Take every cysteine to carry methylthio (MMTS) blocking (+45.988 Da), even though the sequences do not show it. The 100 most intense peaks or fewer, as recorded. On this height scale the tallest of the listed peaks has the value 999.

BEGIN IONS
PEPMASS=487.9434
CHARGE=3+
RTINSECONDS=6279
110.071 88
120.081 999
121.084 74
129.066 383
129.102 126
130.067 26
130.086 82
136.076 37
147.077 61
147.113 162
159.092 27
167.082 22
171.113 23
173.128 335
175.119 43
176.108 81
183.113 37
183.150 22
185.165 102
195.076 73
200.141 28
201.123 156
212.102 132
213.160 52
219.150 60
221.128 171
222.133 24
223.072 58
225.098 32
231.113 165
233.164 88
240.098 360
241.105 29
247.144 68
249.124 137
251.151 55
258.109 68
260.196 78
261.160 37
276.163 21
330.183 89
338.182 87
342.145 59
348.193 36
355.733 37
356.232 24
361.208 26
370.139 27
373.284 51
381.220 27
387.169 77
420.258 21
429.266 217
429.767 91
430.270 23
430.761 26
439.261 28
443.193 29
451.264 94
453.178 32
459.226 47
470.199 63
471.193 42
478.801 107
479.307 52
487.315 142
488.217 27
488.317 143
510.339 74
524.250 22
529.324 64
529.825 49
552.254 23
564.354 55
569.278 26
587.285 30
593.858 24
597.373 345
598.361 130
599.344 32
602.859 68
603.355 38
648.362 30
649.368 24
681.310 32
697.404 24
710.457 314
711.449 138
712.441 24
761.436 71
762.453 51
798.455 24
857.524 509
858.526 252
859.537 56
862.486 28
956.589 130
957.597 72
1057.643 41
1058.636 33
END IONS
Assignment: EQFTVFLSHLLK - 0.99
Calculated monoisotopic mass: 1460.8028 Da
Mass error: +3.8 ppm
Species: Rattus norvegicus
Order not fixed by the main ion series: E1-Q2
Peak assignments: [(110.071, "immonium H"), (120.081, "immonium F"), (121.084, "immonium F 13C"), (129.102, "y1-H2O"), (130.086, "y1-NH3"), (147.113, "y1"), (173.128, "int(TV-CO)"), (183.113, "int(TV-H2O)"), (201.123, "int(TV)"), (219.150, "int(VF-CO)"), (221.128, "int(FT-CO)"), (222.133, "int(FT-CO) 13C"), (225.098, "int(SH)"), (231.113, "int(FT-H2O)"), (233.164, "int(FL-CO)"), (240.098, "b2-H2O"), (247.144, "int(VF)"), (249.124, "int(FT)"), (251.151, "int(HL)"), (258.109, "b2"), (260.196, "y2"), (261.160, "int(FL)"), (330.183, "int(FTV-H2O)"), (338.182, "int(LSH)"), (348.193, "int(FTV)"), (355.733, "y6++"), (356.232, "y6++ 13C"), (373.284, "y3"), (387.169, "b3-H2O"), (420.258, "y7-H2O++"), (429.266, "y7++"), (429.767, "y7++ 13C"), (430.270, "y7++ 13C2"), (451.264, "int(LSHL)"), (478.801, "y8++"), (479.307, "y8++ 13C"), (510.339, "y4"), (529.324, "y9++"), (529.825, "y9++ 13C"), (587.285, "b5-H2O"), (593.858, "y10-H2O++"), (597.373, "y5"), (602.859, "y10++"), (603.355, "y10++ 13C"), (710.457, "y6"), (857.524, "y7"), (858.526, "y7 13C"), (859.537, "y7 13C2"), (956.589, "y8"), (957.597, "y8 13C"), (1057.643, "y9")]

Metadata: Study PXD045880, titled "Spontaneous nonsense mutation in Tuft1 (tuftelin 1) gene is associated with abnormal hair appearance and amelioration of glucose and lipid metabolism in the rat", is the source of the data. Organism(s): Rattus norvegicus. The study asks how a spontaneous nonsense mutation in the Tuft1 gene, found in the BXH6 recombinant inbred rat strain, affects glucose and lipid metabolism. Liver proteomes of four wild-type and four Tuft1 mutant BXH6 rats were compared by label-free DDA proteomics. Recorded for this sample: strain: BXH6 recombinant inbred; material: liver; genotype: wild type. The peptides result from digestion with trypsin. The peptide ions were fragmented by HCD; the mass spectrometer was Orbitrap Exploris 480.